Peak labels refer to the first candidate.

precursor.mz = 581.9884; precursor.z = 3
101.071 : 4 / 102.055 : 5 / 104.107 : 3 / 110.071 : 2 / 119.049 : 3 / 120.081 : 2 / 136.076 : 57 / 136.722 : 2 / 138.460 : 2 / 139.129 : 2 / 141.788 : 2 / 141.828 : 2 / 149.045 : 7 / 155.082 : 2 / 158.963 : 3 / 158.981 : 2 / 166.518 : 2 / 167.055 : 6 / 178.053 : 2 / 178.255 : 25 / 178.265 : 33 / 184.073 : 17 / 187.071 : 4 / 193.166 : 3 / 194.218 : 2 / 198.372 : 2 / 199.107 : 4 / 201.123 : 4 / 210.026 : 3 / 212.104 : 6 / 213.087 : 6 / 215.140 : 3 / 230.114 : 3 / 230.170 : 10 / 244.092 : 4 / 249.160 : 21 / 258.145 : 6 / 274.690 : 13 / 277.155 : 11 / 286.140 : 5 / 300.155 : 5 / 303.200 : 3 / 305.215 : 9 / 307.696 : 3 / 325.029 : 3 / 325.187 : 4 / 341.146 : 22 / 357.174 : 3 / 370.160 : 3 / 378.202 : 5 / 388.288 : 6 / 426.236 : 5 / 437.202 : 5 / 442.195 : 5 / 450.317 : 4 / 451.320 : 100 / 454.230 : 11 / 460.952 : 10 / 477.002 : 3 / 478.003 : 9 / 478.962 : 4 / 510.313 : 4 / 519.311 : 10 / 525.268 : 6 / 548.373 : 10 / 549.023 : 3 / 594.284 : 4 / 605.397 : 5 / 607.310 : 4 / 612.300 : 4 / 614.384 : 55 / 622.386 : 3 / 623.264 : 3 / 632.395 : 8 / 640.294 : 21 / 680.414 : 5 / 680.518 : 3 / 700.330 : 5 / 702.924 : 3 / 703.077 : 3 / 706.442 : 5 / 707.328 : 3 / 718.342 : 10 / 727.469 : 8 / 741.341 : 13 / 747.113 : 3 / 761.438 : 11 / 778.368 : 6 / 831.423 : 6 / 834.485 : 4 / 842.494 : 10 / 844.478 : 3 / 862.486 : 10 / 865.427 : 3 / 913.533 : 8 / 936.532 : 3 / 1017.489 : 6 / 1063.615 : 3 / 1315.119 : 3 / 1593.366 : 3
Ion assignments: 451.320 y1 | 136.076 Y immonium | 614.384 y2 | 341.146 int. PDQ | 249.160 a2 | 640.294 int. PDQLAD | 277.155 b2 | 454.230 int. PDQL | 842.494 y4 | 718.342 b6 | 305.215 cleaved tag | 913.533 y5 | 727.469 y3 | 525.268 int. PDQLA | 831.423 b7 | 1017.489 b9 | 378.202 b3 | 300.155 int. LAD | 700.330 b6-H2O | 442.195 int. TPDQ | 101.071 Q immonium | 307.696 y2^2
Candidate: YITPDQLADLYK(+304.21) (very high, 99%)
Modified residues: a TMTpro tag on K12
Elemental formula: C75[13C]7H127N15[15N]2O24
Precursor mass error: +1.0 ppm
Cleavages seen: 8 of 11
Protein's organism: Mus musculus
Precursor neutral mass: 1742.943 Da

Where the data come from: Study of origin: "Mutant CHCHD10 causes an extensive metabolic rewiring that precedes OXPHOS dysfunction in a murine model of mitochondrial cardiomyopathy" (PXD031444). The material is from Mus musculus. Experimental condition: material: heart. Digest: trypsin. Instrument: Orbitrap Fusion Lumos, HCD.